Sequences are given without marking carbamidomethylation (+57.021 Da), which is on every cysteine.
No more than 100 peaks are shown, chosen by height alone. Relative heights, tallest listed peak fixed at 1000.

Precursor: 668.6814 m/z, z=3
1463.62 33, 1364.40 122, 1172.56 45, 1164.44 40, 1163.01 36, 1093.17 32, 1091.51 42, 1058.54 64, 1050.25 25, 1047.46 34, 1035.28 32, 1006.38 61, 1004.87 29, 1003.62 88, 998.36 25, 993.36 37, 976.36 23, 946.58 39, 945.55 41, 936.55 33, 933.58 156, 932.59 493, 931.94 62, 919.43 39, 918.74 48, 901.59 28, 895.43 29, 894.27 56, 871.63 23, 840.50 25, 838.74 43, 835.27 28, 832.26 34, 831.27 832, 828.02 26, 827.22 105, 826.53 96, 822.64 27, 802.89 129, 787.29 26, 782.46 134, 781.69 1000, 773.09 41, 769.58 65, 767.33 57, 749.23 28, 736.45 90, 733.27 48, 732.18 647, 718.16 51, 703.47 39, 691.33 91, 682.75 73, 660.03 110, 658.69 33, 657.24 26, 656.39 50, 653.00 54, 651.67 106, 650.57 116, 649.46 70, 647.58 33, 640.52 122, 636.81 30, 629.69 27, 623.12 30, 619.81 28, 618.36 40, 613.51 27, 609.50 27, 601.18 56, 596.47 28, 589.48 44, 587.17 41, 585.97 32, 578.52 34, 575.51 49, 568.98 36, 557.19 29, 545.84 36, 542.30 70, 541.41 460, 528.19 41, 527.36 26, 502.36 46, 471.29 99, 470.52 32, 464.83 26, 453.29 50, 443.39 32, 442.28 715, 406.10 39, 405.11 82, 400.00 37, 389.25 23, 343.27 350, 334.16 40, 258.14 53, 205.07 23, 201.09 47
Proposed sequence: GSALAAGYDLSSAAEVVVPAR
Confidence: 0.99
Runners-up: none
Elemental formula: C87H142N24O30; Share of listed intensity explained: 52%; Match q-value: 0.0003; Measured neutral mass: 2003.022 Da; Order not shown by the fragments: G1-A5, G7-Y8, D9-L10, S11-A13, P19-R21
Ions assigned: 343.27: y3 | 442.28: y4 | 541.41: y5 | 640.52: y6 | 769.58: y7 | 840.50: y8 | 802.89: y16++ | 471.29: b6 | 691.33: b8 | 919.43: b10 | 618.36: b14++ | 732.18: b16++ | 781.69: b17++ | 831.27: b18++ | 453.29: b6-H2O | 443.39: y4 iso1 | 542.30: y5 iso1

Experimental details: Material from Oryza sativa was analysed. Sample details: material: undifferentiated cultured cells; extract: tryptic digest; fraction: IEF fraction 1. Digestion protease: trypsin. The mass spectrometer used for acquisition was LTQ Orbitrap. MS2 resolution: low (0.5 m/z tolerance).